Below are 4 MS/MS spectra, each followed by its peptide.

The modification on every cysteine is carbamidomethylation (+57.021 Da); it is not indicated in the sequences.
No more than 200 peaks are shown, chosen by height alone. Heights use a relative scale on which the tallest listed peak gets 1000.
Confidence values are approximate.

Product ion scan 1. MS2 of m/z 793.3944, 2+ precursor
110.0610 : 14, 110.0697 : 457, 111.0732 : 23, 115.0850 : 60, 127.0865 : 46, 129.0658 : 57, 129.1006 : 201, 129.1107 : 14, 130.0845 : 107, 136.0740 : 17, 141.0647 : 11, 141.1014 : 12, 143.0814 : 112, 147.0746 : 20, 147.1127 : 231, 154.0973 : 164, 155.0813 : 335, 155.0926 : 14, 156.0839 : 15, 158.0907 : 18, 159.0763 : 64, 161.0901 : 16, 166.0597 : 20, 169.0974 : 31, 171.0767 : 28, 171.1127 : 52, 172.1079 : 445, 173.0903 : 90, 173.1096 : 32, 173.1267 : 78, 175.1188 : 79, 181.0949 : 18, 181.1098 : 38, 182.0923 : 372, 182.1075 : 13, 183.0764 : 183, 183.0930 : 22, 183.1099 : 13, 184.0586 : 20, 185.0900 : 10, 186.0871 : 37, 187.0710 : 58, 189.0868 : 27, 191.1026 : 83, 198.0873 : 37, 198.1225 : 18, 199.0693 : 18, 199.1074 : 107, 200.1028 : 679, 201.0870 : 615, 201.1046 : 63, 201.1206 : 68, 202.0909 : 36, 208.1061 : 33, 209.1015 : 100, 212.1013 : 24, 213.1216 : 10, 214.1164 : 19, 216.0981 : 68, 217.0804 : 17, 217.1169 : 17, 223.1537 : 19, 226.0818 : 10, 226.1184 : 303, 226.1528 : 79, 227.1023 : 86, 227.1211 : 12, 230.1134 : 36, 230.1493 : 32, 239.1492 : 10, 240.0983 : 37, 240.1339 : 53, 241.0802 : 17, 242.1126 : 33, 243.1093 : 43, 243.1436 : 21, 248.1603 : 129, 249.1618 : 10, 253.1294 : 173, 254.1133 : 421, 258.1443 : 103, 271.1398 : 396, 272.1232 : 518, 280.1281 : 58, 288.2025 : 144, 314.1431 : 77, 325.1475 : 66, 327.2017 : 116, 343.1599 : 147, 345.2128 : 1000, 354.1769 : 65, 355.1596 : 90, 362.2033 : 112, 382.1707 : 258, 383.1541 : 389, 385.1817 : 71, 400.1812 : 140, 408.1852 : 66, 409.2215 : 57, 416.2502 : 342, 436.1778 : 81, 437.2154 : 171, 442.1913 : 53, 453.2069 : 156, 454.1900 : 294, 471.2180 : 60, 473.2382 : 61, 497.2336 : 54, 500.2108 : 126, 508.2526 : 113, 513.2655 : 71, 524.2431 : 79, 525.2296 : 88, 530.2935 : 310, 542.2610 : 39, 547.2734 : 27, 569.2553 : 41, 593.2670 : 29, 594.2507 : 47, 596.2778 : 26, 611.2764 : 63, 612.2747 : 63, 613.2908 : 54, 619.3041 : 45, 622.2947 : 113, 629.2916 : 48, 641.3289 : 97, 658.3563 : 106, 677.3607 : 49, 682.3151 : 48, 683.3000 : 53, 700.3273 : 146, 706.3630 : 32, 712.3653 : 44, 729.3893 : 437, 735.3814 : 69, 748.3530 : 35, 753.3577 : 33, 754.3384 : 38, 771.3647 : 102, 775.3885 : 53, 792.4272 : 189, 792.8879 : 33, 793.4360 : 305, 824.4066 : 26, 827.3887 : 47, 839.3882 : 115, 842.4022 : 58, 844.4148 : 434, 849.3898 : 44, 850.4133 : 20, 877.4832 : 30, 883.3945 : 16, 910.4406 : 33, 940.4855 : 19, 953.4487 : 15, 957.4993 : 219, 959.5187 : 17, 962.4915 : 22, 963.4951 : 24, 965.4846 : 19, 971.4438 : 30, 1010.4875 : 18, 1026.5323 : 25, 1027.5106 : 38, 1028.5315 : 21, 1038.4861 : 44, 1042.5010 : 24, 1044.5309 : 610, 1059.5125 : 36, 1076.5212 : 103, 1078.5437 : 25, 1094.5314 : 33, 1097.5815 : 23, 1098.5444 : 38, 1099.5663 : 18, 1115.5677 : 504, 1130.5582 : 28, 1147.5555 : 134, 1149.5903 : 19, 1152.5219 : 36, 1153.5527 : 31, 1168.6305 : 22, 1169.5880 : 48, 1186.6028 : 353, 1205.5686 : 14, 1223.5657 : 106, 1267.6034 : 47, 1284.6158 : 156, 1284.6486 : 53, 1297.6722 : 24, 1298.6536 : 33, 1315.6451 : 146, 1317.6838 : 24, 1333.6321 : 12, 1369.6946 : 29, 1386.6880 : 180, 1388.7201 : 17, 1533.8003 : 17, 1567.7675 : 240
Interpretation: QAAEAASLDAQNAPTK, 0.99
Calculated monoisotopic mass: 1584.7744 Da
Peak identities: 147.1127 y1 +K, 248.1603 y2 +T, 345.2128 y3 +P, 416.2502 y4 +A, 530.2935 y5 +N, 658.3563 y6 +Q, 729.3893 y7 +A, 844.4148 y8 +D, 957.4993 y9 +L, 1044.5309 y10 +S, 1115.5677 y11 +A, 1186.6028 y12 +A, 1315.6451 y13 +E, 1386.6880 y14 +A, 200.1028 b2 +QA, 271.1398 b3 +A, 400.1812 b4 +E, 471.2180 b5 +A, 542.2610 b6 +A, 629.2916 b7 +S, 129.1006 y1-H2O, 130.0845 y1-NH3, 230.1493 y2-H2O, 327.2017 y3-H2O, 513.2655 y5-NH3, 641.3289 y6-NH3, 712.3653 y7-NH3, 827.3887 y8-NH3, 1027.5106 y10-NH3, 1098.5444 y11-NH3, 1169.5880 y12-NH3, 182.0923 b2-H2O, 183.0764 b2-NH3, 253.1294 b3-H2O, 254.1133 b3-NH3, 382.1707 b4-H2O, 383.1541 b4-NH3, 453.2069 b5-H2O, 454.1900 b5-NH3, 524.2431 b6-H2O, 525.2296 b6-NH3, 611.2764 b7-H2O, 839.3882 b9-H2O, 1038.4861 b11-H2O, 1152.5219 b12-H2O, 1223.5657 b13-H2O, 172.1079 a2, 243.1436 a3, 115.0850 int. AA-CO, 141.0647 int. AS-H2O, 141.1014 int. AP-CO, 143.0814 int. AA, 158.0907 int. NA-CO, 159.0763 int. AS, 169.0974 int. AP, 171.1127 int. PT-CO, 173.0903 int. AE-CO, 186.0871 int. NA, 187.0710 int. DA, 199.1074 int. PT, 201.0870 int. AE, 212.1013 int. AAS-H2O, 230.1134 int. AAS, 243.1093 int. QN, 272.1232 int. AAE, 314.1431 int. AQN, 343.1599 int. AAEA, 385.1817 int. AQNA, 173.1096 a2 isotope, 201.1046 b2 isotope, 202.0909 int. AE isotope, 249.1618 y2 isotope

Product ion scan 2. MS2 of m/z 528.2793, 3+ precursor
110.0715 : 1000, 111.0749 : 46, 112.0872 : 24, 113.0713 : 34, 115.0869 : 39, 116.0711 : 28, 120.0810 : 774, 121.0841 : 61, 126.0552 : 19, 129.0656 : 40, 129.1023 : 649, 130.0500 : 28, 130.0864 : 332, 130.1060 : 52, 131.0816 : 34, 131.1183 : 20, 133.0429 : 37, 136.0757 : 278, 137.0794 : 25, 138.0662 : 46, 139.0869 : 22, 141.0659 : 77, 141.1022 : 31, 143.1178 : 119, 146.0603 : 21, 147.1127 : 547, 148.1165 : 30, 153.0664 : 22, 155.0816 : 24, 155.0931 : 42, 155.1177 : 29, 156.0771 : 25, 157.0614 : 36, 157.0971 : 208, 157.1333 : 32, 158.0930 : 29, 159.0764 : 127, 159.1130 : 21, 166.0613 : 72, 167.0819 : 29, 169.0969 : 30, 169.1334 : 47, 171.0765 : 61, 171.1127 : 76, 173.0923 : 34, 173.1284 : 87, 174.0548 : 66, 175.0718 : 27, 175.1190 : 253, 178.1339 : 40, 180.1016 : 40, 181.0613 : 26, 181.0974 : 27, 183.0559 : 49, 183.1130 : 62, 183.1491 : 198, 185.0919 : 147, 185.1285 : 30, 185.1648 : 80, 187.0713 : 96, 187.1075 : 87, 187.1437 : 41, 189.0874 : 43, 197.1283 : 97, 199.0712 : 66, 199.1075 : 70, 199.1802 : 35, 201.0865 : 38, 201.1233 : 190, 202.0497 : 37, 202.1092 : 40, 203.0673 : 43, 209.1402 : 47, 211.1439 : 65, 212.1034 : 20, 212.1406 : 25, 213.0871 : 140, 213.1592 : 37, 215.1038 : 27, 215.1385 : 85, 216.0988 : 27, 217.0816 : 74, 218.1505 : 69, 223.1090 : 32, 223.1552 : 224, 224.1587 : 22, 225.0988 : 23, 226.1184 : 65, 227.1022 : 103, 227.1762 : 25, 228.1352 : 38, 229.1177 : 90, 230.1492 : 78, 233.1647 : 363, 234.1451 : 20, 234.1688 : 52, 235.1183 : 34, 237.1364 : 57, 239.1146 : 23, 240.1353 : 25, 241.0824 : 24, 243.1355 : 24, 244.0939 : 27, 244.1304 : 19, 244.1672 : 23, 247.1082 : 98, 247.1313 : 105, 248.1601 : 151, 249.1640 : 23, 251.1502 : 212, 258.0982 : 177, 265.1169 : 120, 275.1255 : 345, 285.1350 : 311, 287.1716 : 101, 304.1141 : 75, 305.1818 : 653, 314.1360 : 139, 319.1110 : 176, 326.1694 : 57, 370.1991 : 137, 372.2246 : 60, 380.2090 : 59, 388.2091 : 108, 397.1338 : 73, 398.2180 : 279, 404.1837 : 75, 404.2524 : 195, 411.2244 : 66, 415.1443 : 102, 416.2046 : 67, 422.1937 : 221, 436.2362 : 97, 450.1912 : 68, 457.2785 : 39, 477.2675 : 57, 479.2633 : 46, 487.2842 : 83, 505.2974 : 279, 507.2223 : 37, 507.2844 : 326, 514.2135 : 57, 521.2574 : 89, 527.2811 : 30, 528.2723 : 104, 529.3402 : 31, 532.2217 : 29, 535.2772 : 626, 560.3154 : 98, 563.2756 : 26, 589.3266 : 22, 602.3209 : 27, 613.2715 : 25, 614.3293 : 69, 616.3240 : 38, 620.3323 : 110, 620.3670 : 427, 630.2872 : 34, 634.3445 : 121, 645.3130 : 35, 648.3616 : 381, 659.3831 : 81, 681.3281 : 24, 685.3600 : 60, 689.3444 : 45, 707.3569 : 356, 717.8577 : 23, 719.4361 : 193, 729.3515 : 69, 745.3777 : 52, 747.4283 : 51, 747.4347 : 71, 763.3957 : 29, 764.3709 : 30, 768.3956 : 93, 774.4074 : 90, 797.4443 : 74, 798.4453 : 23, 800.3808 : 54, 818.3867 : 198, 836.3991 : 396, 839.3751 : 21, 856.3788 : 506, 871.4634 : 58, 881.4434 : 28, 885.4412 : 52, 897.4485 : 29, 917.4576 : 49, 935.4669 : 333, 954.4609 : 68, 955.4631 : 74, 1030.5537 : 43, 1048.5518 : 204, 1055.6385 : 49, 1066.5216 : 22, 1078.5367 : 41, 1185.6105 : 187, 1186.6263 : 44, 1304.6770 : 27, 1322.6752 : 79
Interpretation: LFHHIVESDTVGTK, 0.99
Calculated monoisotopic mass: 1581.8151 Da
Peak identities: 147.1127 y1 +K, 248.1601 y2 +T, 305.1818 y3 +G, 404.2524 y4 +V, 505.2974 y5 +T, 707.3569 y7 +SD, 836.3991 y8 +E, 935.4669 y9 +V, 1048.5518 y10 +I, 1185.6105 y11 +H, 1322.6752 y12 +H, 398.2180 b3 +LFH, 535.2772 b4 +H, 648.3616 b5 +I, 747.4347 b6 +V, 1078.5367 b9 +ESD, 129.1023 y1-H2O, 130.0864 y1-NH3, 230.1492 y2-H2O, 116.0711 y2-NH3 2+, 287.1716 y3-H2O, 487.2842 y5-H2O, 689.3444 y7-H2O, 818.3867 y8-H2O, 917.4576 y9-H2O, 380.2090 b3-H2O, 233.1647 a2, 507.2844 a4, 620.3670 a5, 719.4361 a6, 131.0816 int. GT-CO, 141.0659 int. GT-H2O, 157.0971 int. VG, 159.0764 int. GT, 173.1284 int. TV-CO, 175.0718 int. SD-CO, 183.1130 int. TV-H2O, 185.1648 int. IV-CO, 189.0874 int. ES-CO, 199.0712 int. ES-H2O, 201.1233 int. TV, 203.0673 int. SD, 213.1592 int. IV, 217.0816 int. ES, 223.1552 int. HI-CO, 229.1177 int. VE, 247.1313 int. HH-CO, 251.1502 int. HI, 275.1255 int. HH, 285.1350 int. FH, 304.1141 int. SDT, 388.2091 int. HHI, 422.1937 int. FHH, 479.2633 int. HIVE, 110.0715 imm(H), 120.0810 imm(F), 111.0749 imm(H) isotope, 121.0841 imm(F) isotope, 130.1060 y1-H2O isotope, 148.1165 y1 isotope, 224.1587 int. HI-CO isotope, 234.1688 a2 isotope, 249.1640 y2 isotope

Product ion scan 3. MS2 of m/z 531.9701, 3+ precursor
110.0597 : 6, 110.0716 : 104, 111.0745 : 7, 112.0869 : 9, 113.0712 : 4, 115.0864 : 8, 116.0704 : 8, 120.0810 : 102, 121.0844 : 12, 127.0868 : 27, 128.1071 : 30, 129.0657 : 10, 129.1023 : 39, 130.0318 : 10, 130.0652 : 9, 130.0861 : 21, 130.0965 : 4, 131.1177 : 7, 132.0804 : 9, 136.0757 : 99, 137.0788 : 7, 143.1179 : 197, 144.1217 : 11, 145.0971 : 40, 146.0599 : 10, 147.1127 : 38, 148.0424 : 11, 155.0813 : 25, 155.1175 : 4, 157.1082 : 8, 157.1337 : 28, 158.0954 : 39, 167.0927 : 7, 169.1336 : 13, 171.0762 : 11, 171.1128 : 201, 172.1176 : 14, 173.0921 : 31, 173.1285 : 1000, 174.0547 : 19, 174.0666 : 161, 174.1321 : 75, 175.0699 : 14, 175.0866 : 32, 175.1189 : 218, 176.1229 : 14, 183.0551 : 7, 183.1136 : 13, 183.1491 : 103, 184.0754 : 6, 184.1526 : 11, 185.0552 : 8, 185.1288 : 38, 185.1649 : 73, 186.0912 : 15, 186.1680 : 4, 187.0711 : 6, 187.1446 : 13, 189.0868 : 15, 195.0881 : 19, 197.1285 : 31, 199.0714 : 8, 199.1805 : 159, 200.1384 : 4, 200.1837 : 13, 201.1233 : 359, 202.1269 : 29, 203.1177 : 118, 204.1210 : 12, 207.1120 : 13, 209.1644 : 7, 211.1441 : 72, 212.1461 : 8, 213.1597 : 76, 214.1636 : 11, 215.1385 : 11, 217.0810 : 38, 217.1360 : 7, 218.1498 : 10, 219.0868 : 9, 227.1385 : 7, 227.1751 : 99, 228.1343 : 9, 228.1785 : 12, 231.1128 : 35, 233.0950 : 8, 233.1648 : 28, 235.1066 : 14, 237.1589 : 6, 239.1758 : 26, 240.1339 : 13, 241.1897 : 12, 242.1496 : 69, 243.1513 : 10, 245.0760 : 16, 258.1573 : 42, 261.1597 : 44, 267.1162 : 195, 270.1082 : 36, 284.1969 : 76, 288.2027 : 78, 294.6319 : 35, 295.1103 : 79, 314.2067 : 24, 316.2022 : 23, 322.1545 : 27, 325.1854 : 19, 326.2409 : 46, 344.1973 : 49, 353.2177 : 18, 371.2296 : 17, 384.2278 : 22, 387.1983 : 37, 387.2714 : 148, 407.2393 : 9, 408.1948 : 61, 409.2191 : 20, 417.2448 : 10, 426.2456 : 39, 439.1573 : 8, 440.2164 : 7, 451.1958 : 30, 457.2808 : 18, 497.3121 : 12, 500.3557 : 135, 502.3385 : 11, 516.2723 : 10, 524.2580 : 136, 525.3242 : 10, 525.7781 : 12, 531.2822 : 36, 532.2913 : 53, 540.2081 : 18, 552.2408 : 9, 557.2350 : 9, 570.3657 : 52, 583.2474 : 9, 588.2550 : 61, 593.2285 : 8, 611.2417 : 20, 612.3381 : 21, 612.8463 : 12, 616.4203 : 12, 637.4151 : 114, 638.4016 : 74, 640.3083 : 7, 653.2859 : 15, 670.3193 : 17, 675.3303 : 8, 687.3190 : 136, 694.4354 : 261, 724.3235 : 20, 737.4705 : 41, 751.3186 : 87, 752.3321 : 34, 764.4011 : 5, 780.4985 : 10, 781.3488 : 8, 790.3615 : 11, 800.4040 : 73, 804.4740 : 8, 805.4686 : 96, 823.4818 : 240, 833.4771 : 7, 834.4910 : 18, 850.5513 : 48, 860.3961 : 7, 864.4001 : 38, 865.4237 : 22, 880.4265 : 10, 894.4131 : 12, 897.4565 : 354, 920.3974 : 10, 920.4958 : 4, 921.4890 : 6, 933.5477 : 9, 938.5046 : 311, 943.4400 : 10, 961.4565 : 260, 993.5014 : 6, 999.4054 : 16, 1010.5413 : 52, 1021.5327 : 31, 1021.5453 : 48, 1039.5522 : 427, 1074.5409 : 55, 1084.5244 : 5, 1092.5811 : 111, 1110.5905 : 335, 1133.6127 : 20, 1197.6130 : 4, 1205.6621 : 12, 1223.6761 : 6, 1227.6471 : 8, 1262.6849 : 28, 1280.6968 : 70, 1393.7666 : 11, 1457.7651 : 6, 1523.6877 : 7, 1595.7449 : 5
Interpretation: SLLGLATDEGHIVIR, 0.99
Calculated monoisotopic mass: 1592.8886 Da
Peak identities: 175.1189 y1 +R, 288.2027 y2 +I, 387.2714 y3 +V, 500.3557 y4 +I, 637.4151 y5 +H, 694.4354 y6 +G, 823.4818 y7 +E, 938.5046 y8 +D, 1039.5522 y9 +T, 1110.5905 y10 +A, 1223.6761 y11 +L, 612.3381 y11 2+, 1280.6968 y12 +G, 201.1233 b2 +SL, 314.2067 b3 +L, 371.2296 b4 +G, 157.1082 y1-H2O, 805.4686 y7-H2O, 920.4958 y8-H2O, 1021.5453 y9-H2O, 1092.5811 y10-H2O, 1205.6621 y11-H2O, 1262.6849 y12-H2O, 183.1136 b2-H2O, 353.2177 b4-H2O, 173.1285 a2, 143.1179 int. LG-CO, 145.0971 int. AT-CO, 155.0813 int. AT-H2O, 157.1337 int. LA-CO, 167.0927 int. GH-CO, 171.1128 int. LG, 173.0921 int. AT, 185.1288 int. LA, 185.1649 int. IV-CO, 187.0711 int. EG, 189.0868 int. TD-CO, 195.0881 int. GH, 199.0714 int. TD-H2O, 199.1805 int. LL-CO, 213.1597 int. IV, 217.0810 int. TD, 227.1751 int. LL, 242.1496 int. GLA, 245.0760 int. DE, 284.1969 int. LLG, 326.2409 int. IVI, 407.2393 int. GHIV, 439.1573 int. DEGH, 110.0716 imm(H), 112.0869 imm(R-NH3), 111.0745 imm(H) isotope, 144.1217 int. LG-CO isotope, 172.1176 int. LG isotope, 174.1321 a2 isotope, 176.1229 y1 isotope, 186.1680 int. IV-CO isotope, 200.1837 int. LL-CO isotope, 202.1269 b2 isotope, 214.1636 int. IV isotope, 228.1785 int. LL isotope, 243.1513 int. GLA isotope

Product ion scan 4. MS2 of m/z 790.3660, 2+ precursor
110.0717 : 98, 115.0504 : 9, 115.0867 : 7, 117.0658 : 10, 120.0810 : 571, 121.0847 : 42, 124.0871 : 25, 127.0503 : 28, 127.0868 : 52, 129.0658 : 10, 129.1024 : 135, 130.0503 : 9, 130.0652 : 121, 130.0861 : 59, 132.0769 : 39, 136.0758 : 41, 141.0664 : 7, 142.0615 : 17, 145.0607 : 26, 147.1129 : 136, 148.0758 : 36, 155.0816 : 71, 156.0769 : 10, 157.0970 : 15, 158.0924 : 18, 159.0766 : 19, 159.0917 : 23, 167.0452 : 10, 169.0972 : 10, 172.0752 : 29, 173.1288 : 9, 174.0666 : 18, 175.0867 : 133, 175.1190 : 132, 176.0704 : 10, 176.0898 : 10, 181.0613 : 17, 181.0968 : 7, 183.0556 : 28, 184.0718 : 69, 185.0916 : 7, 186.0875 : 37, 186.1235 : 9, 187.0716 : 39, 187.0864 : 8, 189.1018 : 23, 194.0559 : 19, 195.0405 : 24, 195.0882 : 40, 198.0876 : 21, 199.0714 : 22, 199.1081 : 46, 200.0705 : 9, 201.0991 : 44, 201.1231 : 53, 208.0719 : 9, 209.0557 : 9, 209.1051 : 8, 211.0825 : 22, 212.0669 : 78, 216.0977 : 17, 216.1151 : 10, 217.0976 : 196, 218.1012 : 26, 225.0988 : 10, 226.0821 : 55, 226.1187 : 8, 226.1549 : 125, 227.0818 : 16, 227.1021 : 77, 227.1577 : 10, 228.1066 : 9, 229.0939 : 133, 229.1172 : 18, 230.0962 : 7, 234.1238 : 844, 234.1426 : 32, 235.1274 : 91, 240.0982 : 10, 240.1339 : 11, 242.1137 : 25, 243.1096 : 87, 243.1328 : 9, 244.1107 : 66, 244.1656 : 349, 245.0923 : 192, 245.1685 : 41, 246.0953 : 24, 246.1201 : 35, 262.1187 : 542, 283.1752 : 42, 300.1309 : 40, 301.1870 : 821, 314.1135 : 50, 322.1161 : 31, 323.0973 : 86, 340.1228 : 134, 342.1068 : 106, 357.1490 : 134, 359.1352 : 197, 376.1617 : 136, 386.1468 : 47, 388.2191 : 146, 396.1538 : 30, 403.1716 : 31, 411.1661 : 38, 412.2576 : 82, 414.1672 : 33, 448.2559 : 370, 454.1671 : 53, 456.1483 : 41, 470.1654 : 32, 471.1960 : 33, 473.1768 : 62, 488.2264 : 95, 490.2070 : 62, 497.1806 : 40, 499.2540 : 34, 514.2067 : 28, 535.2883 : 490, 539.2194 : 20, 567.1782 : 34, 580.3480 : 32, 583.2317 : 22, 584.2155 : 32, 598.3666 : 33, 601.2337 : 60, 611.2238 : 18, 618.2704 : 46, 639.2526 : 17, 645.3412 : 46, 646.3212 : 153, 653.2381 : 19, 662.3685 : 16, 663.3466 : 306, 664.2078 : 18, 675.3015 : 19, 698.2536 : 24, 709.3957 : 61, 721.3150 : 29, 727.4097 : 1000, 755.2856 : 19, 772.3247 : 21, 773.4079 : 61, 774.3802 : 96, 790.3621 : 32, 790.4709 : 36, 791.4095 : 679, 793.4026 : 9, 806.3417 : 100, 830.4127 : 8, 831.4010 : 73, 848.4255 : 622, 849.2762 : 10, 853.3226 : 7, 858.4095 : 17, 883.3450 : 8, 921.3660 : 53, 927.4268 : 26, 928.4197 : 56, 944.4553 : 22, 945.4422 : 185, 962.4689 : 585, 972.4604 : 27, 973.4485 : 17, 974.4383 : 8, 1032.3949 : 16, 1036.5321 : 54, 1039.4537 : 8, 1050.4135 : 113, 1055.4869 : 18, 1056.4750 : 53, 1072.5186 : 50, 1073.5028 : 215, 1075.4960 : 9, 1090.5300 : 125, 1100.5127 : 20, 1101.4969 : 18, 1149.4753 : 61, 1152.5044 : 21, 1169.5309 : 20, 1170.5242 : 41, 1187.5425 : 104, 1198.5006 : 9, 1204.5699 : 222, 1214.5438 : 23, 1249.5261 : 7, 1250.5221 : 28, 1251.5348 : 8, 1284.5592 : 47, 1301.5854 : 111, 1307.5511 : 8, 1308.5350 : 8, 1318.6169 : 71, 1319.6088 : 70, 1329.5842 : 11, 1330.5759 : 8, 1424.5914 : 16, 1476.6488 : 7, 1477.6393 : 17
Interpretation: NFNNQNGQQSFGPK, 0.99
Calculated monoisotopic mass: 1578.7175 Da | Species: Spodoptera frugiperda
Peak identities: 147.1129 y1 +K, 244.1656 y2 +P, 301.1870 y3 +G, 448.2559 y4 +F, 535.2883 y5 +S, 663.3466 y6 +Q, 848.4255 y8 +GQ, 962.4689 y9 +N, 1090.5300 y10 +Q, 1204.5699 y11 +N, 1318.6169 y12 +N, 262.1187 b2 +NF, 376.1617 b3 +N, 490.2070 b4 +N, 129.1024 y1-H2O, 130.0861 y1-NH3, 226.1549 y2-H2O, 283.1752 y3-H2O, 645.3412 y6-H2O, 646.3212 y6-NH3, 774.3802 y7-NH3, 830.4127 y8-H2O, 831.4010 y8-NH3, 944.4553 y9-H2O, 945.4422 y9-NH3, 1072.5186 y10-H2O, 1073.5028 y10-NH3, 1187.5425 y11-NH3, 1301.5854 y12-NH3, 245.0923 b2-NH3, 359.1352 b3-NH3, 473.1768 b4-NH3, 601.2337 b5-NH3, 234.1238 a2, 790.3621 parent 2+, 127.0868 int. GP-CO, 155.0816 int. GP, 158.0924 int. GQ-CO, 186.0875 int. GQ, 198.0876 int. QS-H2O, 201.0991 int. NN-CO, 216.0977 int. QS, 229.0939 int. NN, 243.1096 int. NQ, 300.1309 int. QNG, 357.1490 int. NNQ, 471.1960 int. NNQN, 120.0810 imm(F), 121.0847 imm(F) isotope, 227.1577 y2-H2O isotope, 230.0962 int. NN isotope, 235.1274 a2 isotope, 245.1685 y2 isotope, 246.0953 b2-NH3 isotope, 1319.6088 y12 isotope

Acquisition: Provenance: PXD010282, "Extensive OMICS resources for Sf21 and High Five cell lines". Species in the dataset: Spodoptera frugiperda and Trichoplusia ni. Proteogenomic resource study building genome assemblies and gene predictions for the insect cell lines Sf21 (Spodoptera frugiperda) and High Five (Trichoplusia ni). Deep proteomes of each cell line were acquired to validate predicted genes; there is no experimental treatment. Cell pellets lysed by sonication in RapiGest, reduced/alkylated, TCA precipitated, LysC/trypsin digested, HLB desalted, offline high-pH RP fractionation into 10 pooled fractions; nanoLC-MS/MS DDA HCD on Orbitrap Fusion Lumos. Conditions of this sample: strain: Sf21; material: cells; extract: tryptic peptides, high pH reversed-phase prefractionated; method: MaxQuant Andromeda peak list, HCD FTMS. Proteolysis was carried out with trypsin. Processing: isotope clusters collapsed and converted to charge 1; other peaks left as measured.